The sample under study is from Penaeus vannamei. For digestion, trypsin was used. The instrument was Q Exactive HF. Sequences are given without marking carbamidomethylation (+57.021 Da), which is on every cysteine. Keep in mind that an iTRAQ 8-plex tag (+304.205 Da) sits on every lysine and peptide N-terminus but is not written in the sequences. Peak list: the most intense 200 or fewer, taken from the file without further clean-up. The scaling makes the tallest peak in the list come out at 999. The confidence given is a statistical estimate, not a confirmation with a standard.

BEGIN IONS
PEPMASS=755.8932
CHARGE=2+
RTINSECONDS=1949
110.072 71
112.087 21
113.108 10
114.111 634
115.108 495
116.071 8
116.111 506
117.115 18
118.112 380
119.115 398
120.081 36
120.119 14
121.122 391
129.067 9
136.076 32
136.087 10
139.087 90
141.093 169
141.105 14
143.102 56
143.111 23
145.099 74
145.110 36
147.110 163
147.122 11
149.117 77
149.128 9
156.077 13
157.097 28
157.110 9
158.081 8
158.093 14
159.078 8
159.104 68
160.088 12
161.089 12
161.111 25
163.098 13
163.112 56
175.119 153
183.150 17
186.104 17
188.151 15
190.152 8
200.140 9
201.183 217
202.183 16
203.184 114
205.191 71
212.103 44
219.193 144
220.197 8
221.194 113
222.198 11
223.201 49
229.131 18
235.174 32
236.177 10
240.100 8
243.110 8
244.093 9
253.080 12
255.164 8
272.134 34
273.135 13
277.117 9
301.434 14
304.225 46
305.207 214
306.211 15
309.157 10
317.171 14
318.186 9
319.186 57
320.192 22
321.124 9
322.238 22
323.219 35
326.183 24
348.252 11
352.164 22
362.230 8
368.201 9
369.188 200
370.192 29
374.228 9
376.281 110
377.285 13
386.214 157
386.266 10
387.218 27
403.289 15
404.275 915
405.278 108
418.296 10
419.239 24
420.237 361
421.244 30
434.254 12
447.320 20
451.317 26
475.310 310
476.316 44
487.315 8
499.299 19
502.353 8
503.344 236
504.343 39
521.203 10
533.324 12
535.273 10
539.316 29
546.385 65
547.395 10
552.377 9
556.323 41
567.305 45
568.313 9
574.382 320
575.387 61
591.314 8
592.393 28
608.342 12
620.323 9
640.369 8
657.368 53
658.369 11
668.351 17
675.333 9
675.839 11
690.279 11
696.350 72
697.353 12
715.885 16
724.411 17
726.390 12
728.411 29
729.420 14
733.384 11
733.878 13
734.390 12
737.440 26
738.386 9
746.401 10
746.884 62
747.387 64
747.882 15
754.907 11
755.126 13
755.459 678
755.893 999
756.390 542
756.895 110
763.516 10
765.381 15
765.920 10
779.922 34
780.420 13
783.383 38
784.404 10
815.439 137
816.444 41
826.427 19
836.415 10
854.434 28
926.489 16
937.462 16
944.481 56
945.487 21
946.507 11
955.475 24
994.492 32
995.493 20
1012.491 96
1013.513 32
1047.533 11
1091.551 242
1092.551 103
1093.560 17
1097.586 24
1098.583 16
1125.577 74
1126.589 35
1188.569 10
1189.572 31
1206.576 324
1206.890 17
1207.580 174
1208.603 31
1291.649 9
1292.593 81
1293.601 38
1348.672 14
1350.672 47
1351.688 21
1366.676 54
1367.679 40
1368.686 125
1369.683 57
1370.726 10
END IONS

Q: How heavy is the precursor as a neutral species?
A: 1509.772 Da, i.e. (m/z − 1.00728) × 2.

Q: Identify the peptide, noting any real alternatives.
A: DFESATGIPNR (prob. 99%)

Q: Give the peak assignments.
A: 755.893 (precursor++) | 114.111 (tag reporter) | 756.390 (precursor++ isotope) | 116.111 (tag reporter) | 115.108 (tag reporter) | 119.115 (tag reporter) | 121.122 (tag reporter) | 118.112 (tag reporter) | 420.237 (b1) | 1091.551 (y10) | 369.188 (y3-NH3) | 386.214 (y3) | 175.119 (y1) | 815.439 (y8) | 756.895 (precursor++ 2nd isotope) | 1092.551 (y10 isotope) | 1012.491 (b7) | 1125.577 (b8) | 696.350 (b3) | 747.387 (precursor-NH3++) | 746.884 (precursor-H2O++) | 944.481 (y9) | 657.368 (y6) | 567.305 (b2) | 556.323 (y5) | 816.444 (y8 isotope) | 783.383 (b4) | 1126.589 (b8 isotope) | 272.134 (y2-NH3) | 994.492 (b7-H2O) | 421.244 (b1 isotope) | 370.192 (y3-NH3 isotope) | 728.411 (y7) | 539.316 (a2) | 387.218 (y3 isotope) | 1097.586 (a8) | 955.475 (b6) | 945.487 (y9 isotope) | 112.087 (immonium R-NH3) | 995.493 (b7-H2O isotope) | 499.299 (y4) | 117.115 (tag reporter) | 668.351 (a3) | 1093.560 (y10 2nd isotope) | 937.462 (b6-H2O) | 1098.583 (a8 isotope) | 747.882 (precursor-NH3++ isotope) | 765.381 (b4-H2O) | 158.093 (y1-NH3) | 729.420 (y7 isotope) | 120.119 (tag reporter) | 273.135 (y2-NH3 isotope) | 697.353 (b3 isotope) | 658.369 (y6 isotope) | 836.415 (b5-H2O) | 113.108 (tag reporter) | 157.110 (y1-H2O) | 568.313 (b2 isotope)

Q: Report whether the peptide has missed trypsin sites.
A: Zero.

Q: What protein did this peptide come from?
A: Hemocyanin subunit L1 (A0A059TGC6), residues 579 to 589 (not unique: other genes encoding it, 6).

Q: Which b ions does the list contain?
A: b1, b2, b3, b4, b6, b7 and b8.